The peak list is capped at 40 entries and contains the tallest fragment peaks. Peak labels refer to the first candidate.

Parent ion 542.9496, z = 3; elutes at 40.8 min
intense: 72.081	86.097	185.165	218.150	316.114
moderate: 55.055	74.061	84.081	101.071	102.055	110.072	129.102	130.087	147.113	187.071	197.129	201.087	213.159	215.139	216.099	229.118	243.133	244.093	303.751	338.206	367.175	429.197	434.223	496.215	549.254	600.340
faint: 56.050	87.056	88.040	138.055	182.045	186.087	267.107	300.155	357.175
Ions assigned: imm V at 72.081, y1 2+ at 74.061, imm K-NH3 at 84.081, imm L/I at 86.097, imm D at 88.040, imm Q at 101.071, imm E at 102.055, imm H at 110.072, y1-H2O at 129.102, y1-NH3 at 130.087, y1 at 147.113, a2 at 185.165, int DA at 187.071, int LT-H2O at 197.129, b2 at 213.159, int LT at 215.139, y2 at 218.150, int EV at 229.118, int HE at 267.107, int TQH at 367.175, y4 at 434.223, int TQHE at 496.215, y5 at 549.254
Match: VLTQHEVTGIDTDAK
Assignment confidence: fairly high
Other candidates: none
Modifications: none
Chemical formula: C69H115N19O26
Error: +0.6 ppm
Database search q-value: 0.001
Observed mass: 1625.827 Da

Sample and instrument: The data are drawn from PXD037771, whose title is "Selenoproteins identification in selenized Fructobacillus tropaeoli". The sample is from Fructobacillus tropaeoli. Sample conditions: strain: CRL 2034; material: cell-free extract; medium: MRSf; time: 24 h growth; extract: size-exclusion chromatography selenium peak fraction, trypsin digest. Protease used: trypsin. These are HCD spectra acquired on Q Exactive HF.